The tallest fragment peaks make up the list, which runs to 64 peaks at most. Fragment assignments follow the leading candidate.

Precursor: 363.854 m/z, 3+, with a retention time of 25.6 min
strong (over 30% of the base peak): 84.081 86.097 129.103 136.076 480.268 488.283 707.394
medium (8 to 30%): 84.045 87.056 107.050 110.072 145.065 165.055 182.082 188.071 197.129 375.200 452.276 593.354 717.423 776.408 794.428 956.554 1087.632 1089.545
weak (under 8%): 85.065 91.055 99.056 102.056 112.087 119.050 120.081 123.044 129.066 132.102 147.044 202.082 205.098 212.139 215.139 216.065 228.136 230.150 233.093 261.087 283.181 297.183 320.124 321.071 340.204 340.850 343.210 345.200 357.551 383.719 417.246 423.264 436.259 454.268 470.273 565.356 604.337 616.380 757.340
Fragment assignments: 86.097 L/I immonium; 87.056 N immonium; 110.072 H immonium; 112.087 R-NH3 immonium; 120.081 b2-NH3++; 136.076 Y immonium; 182.082 y1+; 202.082 int(NS); 228.136 int(IN); 297.183 b5++; 343.210 b3+; 345.200 b6-H2O++; 452.276 a4+; 480.268 b4+; 565.356 a5+; 593.354 b5+; 707.394 b6+; 776.408 b7-H2O+; 794.428 b7+; 1089.545 precursor+
Possible sequences:
1. RVSHINSNY: 0.99
PTMs: none
Calculated mass: 1088.5363 Da
Matched intensity: 50%
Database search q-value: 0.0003
Source protein: Phosphatidylinositol-3,5-bisphosphate 3-phosphatase MTMR4 (MTMR4, Q9NYA4)
Position in protein: 175-183
Species: Homo sapiens
Observed mass: 1088.540 Da
Stretches of unproven order: R1-S3

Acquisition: The biological source of the sample is Homo sapiens. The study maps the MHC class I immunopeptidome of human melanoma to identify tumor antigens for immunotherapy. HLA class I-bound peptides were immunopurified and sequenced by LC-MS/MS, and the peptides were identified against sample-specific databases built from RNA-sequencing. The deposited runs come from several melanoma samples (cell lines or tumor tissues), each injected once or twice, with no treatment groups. The experiment did not involve protease digestion of the sample. Acquired on orbitrap.